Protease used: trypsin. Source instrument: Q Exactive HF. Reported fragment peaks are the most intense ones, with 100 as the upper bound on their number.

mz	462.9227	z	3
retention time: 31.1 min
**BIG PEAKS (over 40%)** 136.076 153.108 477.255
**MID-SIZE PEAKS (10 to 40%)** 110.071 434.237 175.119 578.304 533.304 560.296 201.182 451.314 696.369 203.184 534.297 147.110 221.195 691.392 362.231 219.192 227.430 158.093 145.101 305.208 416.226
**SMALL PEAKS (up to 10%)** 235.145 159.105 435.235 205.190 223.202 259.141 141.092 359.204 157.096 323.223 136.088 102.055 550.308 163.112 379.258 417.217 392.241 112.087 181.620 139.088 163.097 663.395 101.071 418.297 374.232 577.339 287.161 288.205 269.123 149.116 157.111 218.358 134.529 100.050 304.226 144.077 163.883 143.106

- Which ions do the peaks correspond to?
  175.119 [y_1], 434.237 [y_4], 533.304 [y_5], 696.369 [y_6], 362.231 [b_1], 477.255 [b_2], 578.304 [b_3], 691.392 [b_4], 158.093 [y_1-17], 259.141 [y_2-17], 359.204 [y_3-18], 416.226 [y_4-18], 417.217 [y_4-17], 560.296 [b_3-18], 550.308 [a_3], 663.395 [a_4], 157.096 [VG internal], 112.087 [immonium R-17], 136.076 [immonium Y]

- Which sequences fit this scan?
  1. [iTRAQ8plex]-GDTLYVGTTR, 0.99